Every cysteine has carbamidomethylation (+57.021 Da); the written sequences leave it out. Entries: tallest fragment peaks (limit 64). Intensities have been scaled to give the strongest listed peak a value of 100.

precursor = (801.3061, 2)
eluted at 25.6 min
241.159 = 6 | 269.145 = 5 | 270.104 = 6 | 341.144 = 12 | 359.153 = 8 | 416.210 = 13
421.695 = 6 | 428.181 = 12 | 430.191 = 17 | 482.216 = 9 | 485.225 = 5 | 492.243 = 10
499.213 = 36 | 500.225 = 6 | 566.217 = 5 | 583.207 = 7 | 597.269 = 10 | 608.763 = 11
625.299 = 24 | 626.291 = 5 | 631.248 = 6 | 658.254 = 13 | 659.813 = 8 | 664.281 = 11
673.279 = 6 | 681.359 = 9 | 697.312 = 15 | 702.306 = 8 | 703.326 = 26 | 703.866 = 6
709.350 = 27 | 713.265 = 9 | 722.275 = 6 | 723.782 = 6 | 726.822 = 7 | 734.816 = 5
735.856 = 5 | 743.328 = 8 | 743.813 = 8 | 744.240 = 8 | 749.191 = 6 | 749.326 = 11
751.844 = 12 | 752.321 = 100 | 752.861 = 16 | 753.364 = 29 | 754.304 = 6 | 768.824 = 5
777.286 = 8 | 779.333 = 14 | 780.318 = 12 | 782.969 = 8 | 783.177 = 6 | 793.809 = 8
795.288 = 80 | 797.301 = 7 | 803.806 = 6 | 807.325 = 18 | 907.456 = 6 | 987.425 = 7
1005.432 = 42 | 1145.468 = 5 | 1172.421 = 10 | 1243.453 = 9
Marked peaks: 416.210 [y4] | 583.207 [y5] | 795.288 [y7] | 1005.432 [y9] | 1172.421 [y10] | 1243.453 [y11] | 722.275 [y13++] | 359.153 [b4] | 430.191 [b5] | 807.325 [b8] | 485.225 [y5-H3PO4] | 697.312 [y7-H3PO4] | 777.286 [y7-H2O] | 907.456 [y9-H3PO4] | 987.425 [y9-H2O] | 1145.468 [y11-H3PO4] | 608.763 [y12-H3PO4++] | 673.279 [y13-H3PO4++] | 713.265 [y13-H2O++] | 270.104 [b3-H2O] | 341.144 [b4-H2O] | 499.213 [b6-H3PO4] | 709.350 [b8-H3PO4] | 779.333 [a8] | 752.321 [parent-H3PO4++]
Peptide: ASEAAS[Phospho]PLPDS[Phospho]PGDK (prob. 0.99)
Modified residues: phosphorylation on S6 and phosphorylation on S11
Elemental formula: C60H98N16O31P2
Precursor error: -5.2 ppm
Explained intensity: 57%
Protein: Tensin-3 (TNS3, Q68CZ2)
Protein's organism: Homo sapiens
Precursor neutral mass: 1600.598 Da

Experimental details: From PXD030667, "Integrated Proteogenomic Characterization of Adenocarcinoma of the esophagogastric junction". The sample originates from Homo sapiens. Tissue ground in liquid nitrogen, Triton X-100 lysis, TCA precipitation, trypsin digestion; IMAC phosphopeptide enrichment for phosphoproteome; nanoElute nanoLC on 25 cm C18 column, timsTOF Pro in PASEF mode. The protease used was trypsin.